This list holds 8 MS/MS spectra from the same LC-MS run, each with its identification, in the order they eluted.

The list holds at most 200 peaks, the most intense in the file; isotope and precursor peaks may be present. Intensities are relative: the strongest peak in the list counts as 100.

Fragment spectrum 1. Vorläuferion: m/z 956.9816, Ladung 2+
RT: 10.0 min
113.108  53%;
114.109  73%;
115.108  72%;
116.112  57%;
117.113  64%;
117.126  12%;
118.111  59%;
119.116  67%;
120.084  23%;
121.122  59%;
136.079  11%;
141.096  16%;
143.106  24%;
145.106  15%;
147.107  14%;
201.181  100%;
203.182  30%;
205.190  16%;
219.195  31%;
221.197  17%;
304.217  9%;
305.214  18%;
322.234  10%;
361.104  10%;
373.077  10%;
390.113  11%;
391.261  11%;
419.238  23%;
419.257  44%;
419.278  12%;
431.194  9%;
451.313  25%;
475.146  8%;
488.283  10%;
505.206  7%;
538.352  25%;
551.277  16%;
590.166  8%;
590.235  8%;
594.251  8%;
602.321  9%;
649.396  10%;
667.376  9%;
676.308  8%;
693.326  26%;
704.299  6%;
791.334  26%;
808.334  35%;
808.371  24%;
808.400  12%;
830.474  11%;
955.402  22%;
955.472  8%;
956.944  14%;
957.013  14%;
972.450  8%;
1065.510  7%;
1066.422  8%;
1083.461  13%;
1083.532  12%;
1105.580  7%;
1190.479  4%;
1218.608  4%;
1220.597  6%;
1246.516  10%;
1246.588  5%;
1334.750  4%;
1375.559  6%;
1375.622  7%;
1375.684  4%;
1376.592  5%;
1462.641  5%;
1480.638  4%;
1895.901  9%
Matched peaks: reporter 113.108; reporter 114.109; reporter 115.108; reporter 116.112; reporter 117.113; reporter 118.111; reporter 119.116; reporter 121.122; whole tag 305.214; a1 391.261; b1 419.257; y1 451.313; int. NDFQ 505.206; y2 538.352; b3-NH3 676.308; b3 693.326; b4-NH3 791.334; b4 808.371; y6 1105.580; y7 1220.597; b9 1462.641
Proposed peptides:
1. [+304.2054]-NC[+57.0215]NDFQYESK[+304.2054] | 99%

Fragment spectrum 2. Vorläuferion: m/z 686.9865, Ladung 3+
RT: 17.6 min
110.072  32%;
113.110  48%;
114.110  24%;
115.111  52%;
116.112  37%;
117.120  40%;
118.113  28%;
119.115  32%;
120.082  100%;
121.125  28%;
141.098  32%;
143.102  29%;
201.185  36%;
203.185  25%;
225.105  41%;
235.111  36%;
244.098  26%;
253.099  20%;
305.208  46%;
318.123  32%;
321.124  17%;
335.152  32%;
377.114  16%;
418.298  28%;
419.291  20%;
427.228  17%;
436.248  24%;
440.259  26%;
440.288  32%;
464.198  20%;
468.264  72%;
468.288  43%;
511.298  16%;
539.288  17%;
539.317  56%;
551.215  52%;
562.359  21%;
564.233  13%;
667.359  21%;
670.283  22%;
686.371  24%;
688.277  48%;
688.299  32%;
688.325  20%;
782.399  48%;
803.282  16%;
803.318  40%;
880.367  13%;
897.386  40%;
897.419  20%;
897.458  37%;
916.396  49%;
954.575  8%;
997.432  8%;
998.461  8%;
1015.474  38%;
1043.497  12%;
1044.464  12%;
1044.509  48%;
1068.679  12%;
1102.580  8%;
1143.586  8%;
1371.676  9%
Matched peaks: H immonium 110.072; reporter 113.110; reporter 114.110; reporter 115.111; reporter 116.112; reporter 117.120; reporter 118.113; reporter 119.115; y2-NH3 318.123; y2 335.152; int. SEC[+57.0215] 377.114; a1 440.288; y3 464.198; b2 539.317; y4 551.215; b3 667.359; y5-H2O 670.283; b4 782.399; y6 803.318; b5 897.419; y7 916.396; y8 1015.474; b6 1044.509; b7 1143.586; b9 1371.676
Proposed peptides:
1. [+304.2054]-YAQDDFVLDHSEC[+57.0215]R | 99%

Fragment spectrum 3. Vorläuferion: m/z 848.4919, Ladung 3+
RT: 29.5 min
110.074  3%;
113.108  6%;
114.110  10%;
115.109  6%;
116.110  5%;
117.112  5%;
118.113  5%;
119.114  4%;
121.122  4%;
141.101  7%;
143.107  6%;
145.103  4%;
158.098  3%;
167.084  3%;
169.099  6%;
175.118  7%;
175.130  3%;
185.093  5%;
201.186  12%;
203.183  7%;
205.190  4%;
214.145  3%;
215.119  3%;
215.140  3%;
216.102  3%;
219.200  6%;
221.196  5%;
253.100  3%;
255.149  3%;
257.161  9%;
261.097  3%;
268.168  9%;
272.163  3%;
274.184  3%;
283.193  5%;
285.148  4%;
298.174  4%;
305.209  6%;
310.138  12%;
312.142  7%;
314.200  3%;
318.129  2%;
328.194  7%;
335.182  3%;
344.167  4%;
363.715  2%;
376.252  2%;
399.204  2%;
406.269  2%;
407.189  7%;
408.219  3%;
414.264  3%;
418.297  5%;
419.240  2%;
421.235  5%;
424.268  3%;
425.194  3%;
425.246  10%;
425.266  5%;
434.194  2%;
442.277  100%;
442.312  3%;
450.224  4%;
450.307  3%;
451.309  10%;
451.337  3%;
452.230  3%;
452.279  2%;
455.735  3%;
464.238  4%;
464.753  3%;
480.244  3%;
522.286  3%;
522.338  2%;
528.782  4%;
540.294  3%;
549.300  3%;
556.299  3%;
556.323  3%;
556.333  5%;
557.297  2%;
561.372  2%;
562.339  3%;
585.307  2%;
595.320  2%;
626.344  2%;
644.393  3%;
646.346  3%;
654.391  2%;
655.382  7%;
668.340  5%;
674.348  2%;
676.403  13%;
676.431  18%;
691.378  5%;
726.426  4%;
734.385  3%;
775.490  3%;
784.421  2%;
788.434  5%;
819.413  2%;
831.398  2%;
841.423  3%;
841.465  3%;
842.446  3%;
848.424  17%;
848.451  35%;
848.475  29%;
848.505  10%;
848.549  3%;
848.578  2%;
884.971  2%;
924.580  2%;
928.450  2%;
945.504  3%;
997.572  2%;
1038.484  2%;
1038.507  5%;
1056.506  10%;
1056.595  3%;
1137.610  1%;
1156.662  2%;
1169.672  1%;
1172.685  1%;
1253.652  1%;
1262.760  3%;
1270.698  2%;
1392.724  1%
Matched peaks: H immonium 110.074; reporter 113.108; reporter 114.110; reporter 115.109; reporter 116.110; reporter 117.112; reporter 118.113; reporter 119.114; reporter 121.122; int. TIG 272.163; b3++ 328.194; b4++ 363.715; b5++ 421.235; b1 442.277; b6-H2O++ 455.735; b6++ 464.753; b7++ 528.782; b2 556.323; y2-H2O 561.372; y2-NH3 562.339; b8++ 585.307; b3 655.382; y3 676.431; b4 726.426; b11-NH3++ 734.385; y4 775.490; b5 841.465; b14++ 884.971; b7-H2O 1038.507; b9-NH3 1253.652; b9 1270.698
Proposed peptides:
1. [+304.2054]-HNVADSQITTIGNLVPQK[+304.2054] | 90%

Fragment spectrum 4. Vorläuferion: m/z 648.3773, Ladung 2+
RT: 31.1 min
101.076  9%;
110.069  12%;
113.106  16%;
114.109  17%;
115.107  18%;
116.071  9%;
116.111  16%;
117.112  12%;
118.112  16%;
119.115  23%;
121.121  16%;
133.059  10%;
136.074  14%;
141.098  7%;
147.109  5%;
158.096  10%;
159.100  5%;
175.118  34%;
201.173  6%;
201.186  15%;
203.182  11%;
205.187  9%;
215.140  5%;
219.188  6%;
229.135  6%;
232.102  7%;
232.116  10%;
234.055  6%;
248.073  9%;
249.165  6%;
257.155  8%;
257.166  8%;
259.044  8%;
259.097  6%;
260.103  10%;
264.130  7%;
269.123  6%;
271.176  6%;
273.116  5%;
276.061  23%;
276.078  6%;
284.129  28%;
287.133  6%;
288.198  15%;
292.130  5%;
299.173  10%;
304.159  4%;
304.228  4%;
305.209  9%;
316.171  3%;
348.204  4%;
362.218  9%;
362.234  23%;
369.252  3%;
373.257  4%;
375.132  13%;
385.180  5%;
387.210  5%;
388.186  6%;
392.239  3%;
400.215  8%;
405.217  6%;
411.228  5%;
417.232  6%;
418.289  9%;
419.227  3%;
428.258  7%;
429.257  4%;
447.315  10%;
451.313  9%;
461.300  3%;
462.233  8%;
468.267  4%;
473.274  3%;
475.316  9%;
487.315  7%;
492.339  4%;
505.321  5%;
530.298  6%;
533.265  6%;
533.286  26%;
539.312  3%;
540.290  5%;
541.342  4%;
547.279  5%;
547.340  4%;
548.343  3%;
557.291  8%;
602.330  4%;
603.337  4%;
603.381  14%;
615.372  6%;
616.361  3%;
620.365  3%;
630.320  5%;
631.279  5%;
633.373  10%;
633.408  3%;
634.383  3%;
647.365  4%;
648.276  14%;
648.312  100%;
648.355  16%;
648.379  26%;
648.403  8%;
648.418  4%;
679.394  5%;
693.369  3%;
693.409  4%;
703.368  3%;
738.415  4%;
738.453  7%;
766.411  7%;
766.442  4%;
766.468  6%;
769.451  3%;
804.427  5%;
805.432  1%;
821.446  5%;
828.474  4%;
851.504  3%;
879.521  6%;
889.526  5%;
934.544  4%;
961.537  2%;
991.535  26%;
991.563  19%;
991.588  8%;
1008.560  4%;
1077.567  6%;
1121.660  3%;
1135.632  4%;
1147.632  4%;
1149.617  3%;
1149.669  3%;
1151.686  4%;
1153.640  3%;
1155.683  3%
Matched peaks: reporter 113.106; reporter 114.109; reporter 115.107; reporter 116.111; reporter 117.112; reporter 118.112; reporter 119.115; reporter 121.121; Y immonium 136.074; y1 175.118; y4-NH3++ 257.155; y2-NH3 287.133; y2 304.159; whole tag 305.209; b1 362.234; y3-NH3 400.215; y6++ 411.228; a2 447.315; b2 475.316; b3 603.381; precursor++ 648.379; b4 766.442; y6-NH3 804.427; y6-NH3 isotope 805.432; y6 821.446; b5 879.521; y7 934.544; b7 1121.660
Proposed peptides:
1. [+304.2054]-GIQYLIER | 99%

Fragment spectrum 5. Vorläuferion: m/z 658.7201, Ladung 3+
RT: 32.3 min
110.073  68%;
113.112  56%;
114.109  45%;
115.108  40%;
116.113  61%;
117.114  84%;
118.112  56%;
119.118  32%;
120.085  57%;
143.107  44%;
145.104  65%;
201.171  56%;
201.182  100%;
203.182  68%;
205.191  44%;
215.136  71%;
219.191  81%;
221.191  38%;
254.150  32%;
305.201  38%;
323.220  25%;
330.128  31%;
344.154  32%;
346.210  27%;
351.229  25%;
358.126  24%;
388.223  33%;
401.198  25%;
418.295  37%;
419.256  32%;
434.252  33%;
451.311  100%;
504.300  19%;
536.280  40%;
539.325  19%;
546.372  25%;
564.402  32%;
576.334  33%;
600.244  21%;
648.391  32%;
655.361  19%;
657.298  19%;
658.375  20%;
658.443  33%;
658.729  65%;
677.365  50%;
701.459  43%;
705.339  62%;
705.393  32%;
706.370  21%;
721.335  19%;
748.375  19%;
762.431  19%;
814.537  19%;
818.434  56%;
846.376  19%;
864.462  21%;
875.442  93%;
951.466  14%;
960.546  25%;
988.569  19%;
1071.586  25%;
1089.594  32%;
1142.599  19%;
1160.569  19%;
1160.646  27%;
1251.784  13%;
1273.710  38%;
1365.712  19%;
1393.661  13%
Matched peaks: H immonium 110.073; reporter 113.112; reporter 114.109; reporter 115.108; reporter 116.113; reporter 117.114; reporter 118.112; reporter 119.118; y3++ 351.229; y1 451.311; y2 564.402; precursor+++ 658.729; y3 701.459; b11++ 762.431; y4 814.537; b6 988.569; b8-H2O 1142.599; b8 1160.646; b9 1273.710
Proposed peptides:
1. [+42.0106]-VRSGK[+304.2054]NGDLHLK[+304.2054] | 90%

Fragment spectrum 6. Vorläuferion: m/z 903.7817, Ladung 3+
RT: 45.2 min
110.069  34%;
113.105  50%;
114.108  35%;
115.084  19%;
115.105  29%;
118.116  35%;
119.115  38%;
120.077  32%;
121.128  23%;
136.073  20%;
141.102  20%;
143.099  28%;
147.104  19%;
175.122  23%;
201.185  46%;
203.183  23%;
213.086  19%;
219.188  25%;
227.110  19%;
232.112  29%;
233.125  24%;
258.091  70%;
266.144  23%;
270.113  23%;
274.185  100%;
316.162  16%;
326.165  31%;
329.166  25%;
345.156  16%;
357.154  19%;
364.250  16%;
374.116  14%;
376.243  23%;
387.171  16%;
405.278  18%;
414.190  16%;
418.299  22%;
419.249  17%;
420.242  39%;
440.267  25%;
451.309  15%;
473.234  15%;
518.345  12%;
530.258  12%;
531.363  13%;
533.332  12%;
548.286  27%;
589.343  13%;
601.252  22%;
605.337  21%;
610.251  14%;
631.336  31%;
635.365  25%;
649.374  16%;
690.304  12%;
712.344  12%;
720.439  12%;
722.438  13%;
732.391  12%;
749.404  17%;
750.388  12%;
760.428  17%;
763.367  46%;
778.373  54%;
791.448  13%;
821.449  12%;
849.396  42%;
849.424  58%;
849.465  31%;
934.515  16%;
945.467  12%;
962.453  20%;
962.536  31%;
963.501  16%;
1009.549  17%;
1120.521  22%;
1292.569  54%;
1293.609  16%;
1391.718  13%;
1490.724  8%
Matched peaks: reporter 113.105; reporter 114.108; reporter 115.105; reporter 118.116; reporter 119.115; y1 175.122; y2 274.185; int. DEE 374.116; b1 420.242; b2 548.286; b3-H2O 631.336; a4 750.388; y6 763.367; b4 778.373; b5 849.424; b6-NH3 945.467; y9 1120.521; y11 1292.569; y13 1490.724
Proposed peptides:
1. [+304.2054]-DQTEAIPC[+57.0215]VVGDEEVWTSDVR | 90%

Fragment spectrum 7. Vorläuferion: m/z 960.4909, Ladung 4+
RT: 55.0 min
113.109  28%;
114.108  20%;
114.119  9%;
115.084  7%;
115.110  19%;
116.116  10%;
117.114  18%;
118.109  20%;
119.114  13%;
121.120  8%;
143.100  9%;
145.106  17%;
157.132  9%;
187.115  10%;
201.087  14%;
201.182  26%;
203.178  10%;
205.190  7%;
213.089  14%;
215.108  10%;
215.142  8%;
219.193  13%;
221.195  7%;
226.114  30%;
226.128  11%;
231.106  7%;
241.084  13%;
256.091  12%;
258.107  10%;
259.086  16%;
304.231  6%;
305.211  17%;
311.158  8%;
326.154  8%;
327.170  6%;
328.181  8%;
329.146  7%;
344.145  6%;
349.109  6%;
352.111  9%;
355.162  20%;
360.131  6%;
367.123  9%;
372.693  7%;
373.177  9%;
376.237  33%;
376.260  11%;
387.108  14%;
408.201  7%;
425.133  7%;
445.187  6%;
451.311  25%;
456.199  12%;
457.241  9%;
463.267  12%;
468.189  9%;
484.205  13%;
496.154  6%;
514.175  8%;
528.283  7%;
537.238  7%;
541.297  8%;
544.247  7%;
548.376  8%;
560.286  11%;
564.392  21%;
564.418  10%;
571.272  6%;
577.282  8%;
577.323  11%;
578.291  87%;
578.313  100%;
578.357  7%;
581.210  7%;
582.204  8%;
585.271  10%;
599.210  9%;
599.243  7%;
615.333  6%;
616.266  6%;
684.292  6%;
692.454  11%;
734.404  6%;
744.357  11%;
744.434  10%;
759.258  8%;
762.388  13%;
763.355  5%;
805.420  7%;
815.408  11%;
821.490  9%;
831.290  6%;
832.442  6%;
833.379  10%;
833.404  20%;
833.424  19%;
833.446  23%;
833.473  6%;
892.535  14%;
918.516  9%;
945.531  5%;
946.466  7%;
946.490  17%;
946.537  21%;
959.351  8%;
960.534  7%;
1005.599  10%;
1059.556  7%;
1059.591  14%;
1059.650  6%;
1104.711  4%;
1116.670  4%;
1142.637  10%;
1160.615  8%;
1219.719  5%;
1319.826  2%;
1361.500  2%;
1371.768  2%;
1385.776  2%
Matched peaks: reporter 113.109; reporter 114.108; reporter 114.119; reporter 115.110; reporter 116.116; reporter 117.114; reporter 118.109; reporter 119.114; reporter 121.120; int. AEG 258.107; whole tag 305.211; int. EVD 344.145; int. DTEV 445.187; y1 451.311; b3-H2O 560.286; y2 564.392; b3 578.313; y3 692.454; int. PQEEDC[+57.0215] 759.258; b5 762.388; b6-H2O 815.408; y4 821.490; y12++ 832.442; b6 833.424; y5 892.535; a7 918.516; b7 946.490; y6 1005.599; b8 1059.591; b9-H2O 1142.637; b9 1160.615; y8 1219.719
Proposed peptides:
1. [+304.2054]-ASDPSALLTPQEEDC[+57.0215]AEGDTEVDVIAEQLK[+304.2054] | 90%

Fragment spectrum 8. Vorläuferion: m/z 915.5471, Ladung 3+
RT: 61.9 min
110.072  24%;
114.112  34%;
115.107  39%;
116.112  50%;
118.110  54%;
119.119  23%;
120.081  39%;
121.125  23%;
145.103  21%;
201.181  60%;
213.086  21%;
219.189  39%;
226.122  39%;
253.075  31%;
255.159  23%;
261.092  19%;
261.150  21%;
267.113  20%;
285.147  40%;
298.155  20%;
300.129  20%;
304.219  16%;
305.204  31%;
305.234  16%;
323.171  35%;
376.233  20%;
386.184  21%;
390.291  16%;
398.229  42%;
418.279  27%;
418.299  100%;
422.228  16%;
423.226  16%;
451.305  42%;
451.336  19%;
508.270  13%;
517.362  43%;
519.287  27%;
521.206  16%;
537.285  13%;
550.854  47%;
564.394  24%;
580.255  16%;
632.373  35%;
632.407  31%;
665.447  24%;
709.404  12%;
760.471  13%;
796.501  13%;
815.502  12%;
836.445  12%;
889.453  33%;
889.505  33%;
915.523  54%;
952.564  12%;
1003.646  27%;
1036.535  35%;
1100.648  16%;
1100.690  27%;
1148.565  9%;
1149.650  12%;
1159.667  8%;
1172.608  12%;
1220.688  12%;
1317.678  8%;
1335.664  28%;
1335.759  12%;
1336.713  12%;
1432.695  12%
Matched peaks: reporter 114.112; reporter 115.107; reporter 116.112; reporter 118.110; reporter 119.119; int. PPQ 323.171; b1 418.299; b2 517.362; y7++ 550.854; y2 564.394; int. PLVPPQ 632.373; y3 665.447; b5 889.505; y6 1003.646; y7 1100.690; b7 1149.650; b8 1220.688; b9-H2O 1317.678
Proposed peptides:
1. [+304.2054]-LVDQEFLADPLVPPQLTIK[+304.2054] | 99%

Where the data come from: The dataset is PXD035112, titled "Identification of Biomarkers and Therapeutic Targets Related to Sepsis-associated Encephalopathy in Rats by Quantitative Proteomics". The material is from Rattus norvegicus. The study looks for brain proteins altered in sepsis-associated encephalopathy in a rat model. Rats got cecal ligation and puncture (CLP) or sham surgery, whole brains were taken 24 h later, and pooled brain lysates from both groups were compared by isobaric-labelled quantitative proteomics. Experimental condition: strain: Sprague-Dawley; material: whole brain tissue; time: 24 h after surgery; mixed groups: cecal ligation and puncture sepsis and sham surgery. Protein cleavage by trypsin. The experiment used TripleTOF 5600 as its mass spectrometer.